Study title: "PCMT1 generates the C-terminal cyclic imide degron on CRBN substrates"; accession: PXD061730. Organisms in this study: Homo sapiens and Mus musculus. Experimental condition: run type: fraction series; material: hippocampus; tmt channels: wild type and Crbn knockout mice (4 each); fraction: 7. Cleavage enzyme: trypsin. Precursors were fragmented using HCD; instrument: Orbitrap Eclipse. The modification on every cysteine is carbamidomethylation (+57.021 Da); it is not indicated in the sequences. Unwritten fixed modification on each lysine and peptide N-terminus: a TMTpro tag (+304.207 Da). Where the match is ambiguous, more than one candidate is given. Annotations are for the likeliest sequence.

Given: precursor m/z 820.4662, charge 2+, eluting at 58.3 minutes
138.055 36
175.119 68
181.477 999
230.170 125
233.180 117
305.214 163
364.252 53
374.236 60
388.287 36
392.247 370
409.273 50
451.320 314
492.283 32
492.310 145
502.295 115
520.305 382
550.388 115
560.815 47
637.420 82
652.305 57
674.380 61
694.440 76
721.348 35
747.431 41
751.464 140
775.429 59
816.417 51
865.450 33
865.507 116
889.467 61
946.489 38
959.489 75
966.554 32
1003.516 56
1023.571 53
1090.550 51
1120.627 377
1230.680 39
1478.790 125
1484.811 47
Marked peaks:
451.320 y1 +K
550.388 y2 +V
637.420 y3 +S
694.440 y4 +G
751.464 y5 +G
865.507 y6 +N
966.554 y7 +T
1023.571 y8 +G
1120.627 y9 +P
560.815 y9 2+
392.247 b1 +S
520.305 b2 +Q
674.380 b4 +PG
775.429 b5 +T
889.467 b6 +N
946.489 b7 +G
1003.516 b8 +G
1090.550 b9 +S
1230.680 y10-H2O
502.295 b2-H2O
364.252 a1
492.310 a2
747.431 a5
305.214 intact tag
Best candidate: SQPGTNGGSVK - 0.99
PTMs: only the fixed ones; Elemental formula: C57[13C]14H120N16[15N]4O23; Theoretical neutral mass: 1638.9186 Da; Cleavages seen: 10 of 10; Taxon: Mus musculus; Precursor neutral mass: 1638.918 Da